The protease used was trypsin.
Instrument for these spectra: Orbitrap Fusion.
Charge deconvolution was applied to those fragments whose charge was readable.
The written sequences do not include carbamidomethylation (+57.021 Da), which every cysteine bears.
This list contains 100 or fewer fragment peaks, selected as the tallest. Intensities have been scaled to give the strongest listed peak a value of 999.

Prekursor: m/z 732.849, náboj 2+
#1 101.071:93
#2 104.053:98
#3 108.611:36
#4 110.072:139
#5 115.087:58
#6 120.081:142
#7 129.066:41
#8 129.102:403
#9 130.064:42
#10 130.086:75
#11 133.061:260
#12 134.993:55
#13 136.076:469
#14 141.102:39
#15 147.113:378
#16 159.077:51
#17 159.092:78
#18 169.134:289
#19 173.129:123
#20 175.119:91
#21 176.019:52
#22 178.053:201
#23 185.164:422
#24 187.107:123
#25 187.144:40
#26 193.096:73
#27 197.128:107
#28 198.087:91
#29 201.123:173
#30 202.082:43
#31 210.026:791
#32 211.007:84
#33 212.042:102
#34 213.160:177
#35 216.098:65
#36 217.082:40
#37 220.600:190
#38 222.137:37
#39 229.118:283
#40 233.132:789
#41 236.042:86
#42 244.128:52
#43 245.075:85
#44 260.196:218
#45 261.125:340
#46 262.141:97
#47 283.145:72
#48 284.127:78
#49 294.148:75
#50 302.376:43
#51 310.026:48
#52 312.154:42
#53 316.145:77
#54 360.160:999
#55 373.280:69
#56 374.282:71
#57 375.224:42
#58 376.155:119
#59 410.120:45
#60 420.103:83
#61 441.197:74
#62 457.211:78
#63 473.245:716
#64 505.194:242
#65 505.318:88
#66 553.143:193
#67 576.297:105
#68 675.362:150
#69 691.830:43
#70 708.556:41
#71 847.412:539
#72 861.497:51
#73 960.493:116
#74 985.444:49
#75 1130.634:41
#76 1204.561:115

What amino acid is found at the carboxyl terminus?
Lysine, symbol K.

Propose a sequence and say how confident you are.
M(ox)LDEIGDVSNIDK [very high, 99%]

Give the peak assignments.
{"147.11": "y1", "262.14": "y2", "375.22": "y3", "576.30": "y5", "675.36": "y6", "847.41": "y8", "960.49": "y9", "1204.56": "y11", "261.13": "b2", "376.16": "b3", "505.19": "b4", "129.10": "y1-H2O", "130.09": "y1-NH3", "244.13": "y2-H2O", "197.13": "b2-CH4SO", "312.15": "b3-CH4SO", "441.20": "b4-CH4SO", "233.13": "a2", "104.05": "imm. M"}